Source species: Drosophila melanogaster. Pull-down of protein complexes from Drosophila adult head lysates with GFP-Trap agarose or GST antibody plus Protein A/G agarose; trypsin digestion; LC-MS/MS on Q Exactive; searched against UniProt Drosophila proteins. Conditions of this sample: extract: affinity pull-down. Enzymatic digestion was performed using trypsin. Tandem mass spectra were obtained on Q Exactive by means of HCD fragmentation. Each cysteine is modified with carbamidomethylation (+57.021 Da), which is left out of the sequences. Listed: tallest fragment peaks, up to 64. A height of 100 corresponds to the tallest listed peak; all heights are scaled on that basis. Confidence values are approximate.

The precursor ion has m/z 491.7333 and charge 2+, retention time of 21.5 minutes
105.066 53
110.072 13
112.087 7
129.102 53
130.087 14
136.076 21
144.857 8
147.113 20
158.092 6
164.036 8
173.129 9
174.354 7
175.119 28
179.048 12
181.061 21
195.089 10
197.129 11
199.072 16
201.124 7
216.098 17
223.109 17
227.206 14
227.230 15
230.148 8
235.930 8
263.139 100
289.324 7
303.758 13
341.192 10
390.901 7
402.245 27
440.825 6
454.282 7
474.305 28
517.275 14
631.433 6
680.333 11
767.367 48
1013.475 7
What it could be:
- SQSYDNIR, confident
Calculated mass: 981.4516 Da
Mass error: +0.5 ppm
Protein match: Lethal (3) 80Fj, isoform A (l(3)80Fj, Q7PLL6)
Protein's organism: Drosophila melanogaster
Measured neutral mass: 981.452 Da
Order not shown by the fragments: S1-Q2, N6-I7
Identified fragments:
  767.367 y6
  175.119 y1
  402.245 y3
  136.076 Imm-Y
  216.098 b2
  199.072 b2-NH3
  517.275 y4
  680.333 y5
  112.087 Imm-R-NH3
  158.092 y1-NH3